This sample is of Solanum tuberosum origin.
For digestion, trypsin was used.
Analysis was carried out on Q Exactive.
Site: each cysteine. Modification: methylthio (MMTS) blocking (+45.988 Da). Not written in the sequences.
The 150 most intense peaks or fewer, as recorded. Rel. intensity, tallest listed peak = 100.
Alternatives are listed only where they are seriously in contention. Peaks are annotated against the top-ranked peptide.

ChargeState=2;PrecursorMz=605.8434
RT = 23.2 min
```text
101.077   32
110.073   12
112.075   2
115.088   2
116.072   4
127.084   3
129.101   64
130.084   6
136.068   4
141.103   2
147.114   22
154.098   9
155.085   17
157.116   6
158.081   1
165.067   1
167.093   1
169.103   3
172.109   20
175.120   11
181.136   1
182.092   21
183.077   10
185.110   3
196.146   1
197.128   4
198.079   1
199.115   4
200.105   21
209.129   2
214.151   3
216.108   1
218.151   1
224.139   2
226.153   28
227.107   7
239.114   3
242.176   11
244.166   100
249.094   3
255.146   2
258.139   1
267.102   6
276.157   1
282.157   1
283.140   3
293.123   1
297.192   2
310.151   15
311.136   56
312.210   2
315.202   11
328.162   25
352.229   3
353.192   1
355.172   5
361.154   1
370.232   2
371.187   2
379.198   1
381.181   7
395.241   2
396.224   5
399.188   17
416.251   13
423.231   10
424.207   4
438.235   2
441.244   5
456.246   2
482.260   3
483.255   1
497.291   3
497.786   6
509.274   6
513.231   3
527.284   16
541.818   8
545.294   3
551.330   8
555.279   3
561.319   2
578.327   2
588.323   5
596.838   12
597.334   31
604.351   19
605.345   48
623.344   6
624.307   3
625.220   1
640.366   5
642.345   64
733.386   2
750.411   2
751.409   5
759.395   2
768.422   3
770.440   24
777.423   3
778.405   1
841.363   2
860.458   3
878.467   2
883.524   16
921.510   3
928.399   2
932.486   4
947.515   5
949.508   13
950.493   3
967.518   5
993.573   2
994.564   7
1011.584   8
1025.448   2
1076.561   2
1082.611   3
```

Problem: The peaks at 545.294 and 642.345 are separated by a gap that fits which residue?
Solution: Spacing 97.051 -> proline (P), residue mass 97.053.

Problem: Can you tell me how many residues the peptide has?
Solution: It contains 11 residues.

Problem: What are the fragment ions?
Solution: 147.114 y1+, 244.166 y2+, 315.202 y3+, 416.251 y4+, 545.294 y5+, 642.345 y6+, 770.440 y7+, 883.524 y8+, 1011.584 y9+, 1082.611 y10+, 541.818 y10++, 200.105 b2+, 328.162 b3+, 441.244 b4+, 967.518 b9+, 129.101 y1-H2O+, 226.153 y2-H2O+, 297.192 y3-H2O+, 527.284 y5-H2O+, 993.573 y9-H2O+, 994.564 y9-NH3+, 497.291 y9-H2O++, 497.786 y9-NH3++, 182.092 b2-H2O+, 183.077 b2-NH3+, 310.151 b3-H2O+, 311.136 b3-NH3+, 423.231 b4-H2O+, 551.330 b5-H2O+, 777.423 b7-H2O+, 778.405 b7-NH3+, 878.467 b8-H2O+, 949.508 b9-H2O+, 950.493 b9-NH3+, 172.109 a2+, 596.838 prec-H2O++, 597.334 prec-NH3++, 399.188 PETA internal, 456.246 KPET internal

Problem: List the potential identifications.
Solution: QAQLKPETAPK (confident)

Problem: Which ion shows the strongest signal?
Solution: m/z 244.166 = y2+; the last 2 residues (PK), charge 1+.

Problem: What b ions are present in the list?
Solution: b2, b3, b4 and b9.

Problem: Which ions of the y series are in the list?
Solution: y1, y2, y3, y4, y5, y6, y7, y8, y9 and y10.

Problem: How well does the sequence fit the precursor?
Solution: Calculation gives m/z 605.8431, hence an error of +0.4 ppm.